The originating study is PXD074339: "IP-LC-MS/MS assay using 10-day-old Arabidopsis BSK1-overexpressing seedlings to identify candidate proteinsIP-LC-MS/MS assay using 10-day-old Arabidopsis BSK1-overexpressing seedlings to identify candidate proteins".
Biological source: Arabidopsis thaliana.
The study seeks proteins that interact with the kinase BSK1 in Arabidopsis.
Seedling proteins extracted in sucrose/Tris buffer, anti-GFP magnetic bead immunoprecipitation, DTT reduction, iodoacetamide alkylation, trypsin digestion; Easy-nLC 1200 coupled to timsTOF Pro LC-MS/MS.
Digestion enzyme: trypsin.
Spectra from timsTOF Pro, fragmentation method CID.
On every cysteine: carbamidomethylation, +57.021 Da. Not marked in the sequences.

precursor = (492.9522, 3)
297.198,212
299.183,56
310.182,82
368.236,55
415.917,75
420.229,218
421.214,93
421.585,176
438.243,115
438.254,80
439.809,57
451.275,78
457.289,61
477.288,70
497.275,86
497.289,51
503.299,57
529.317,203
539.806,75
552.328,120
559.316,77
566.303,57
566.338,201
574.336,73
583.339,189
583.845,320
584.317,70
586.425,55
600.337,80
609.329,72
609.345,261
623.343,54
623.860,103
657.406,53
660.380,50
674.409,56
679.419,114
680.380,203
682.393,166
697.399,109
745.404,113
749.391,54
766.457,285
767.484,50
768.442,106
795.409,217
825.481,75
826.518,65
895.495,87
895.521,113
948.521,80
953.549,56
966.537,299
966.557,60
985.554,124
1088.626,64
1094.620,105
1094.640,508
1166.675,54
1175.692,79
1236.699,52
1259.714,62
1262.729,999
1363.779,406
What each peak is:
310.182	y2
438.243	y3
566.338	y4
679.419	y5
766.457	y6
895.495	y7
966.537	y8
1094.620	y9
583.339	y10^2
1262.729	y11
1363.779	y12
682.393	y12^2
420.229	y3-18
421.214	y3-17
948.521	y8-18
574.336	y10-18^2
297.198	int. PAK
368.236	int. PAKA
584.317	int. PAKAES
What it could be:
  ITPAKAESIKQYK, 0.99
Molecular formula: C67H113N17O20
Monoisotopic mass: 1475.8348 Da
Error: -0.0 ppm
Matched intensity: 45%
Bonds covered: 11 of 12
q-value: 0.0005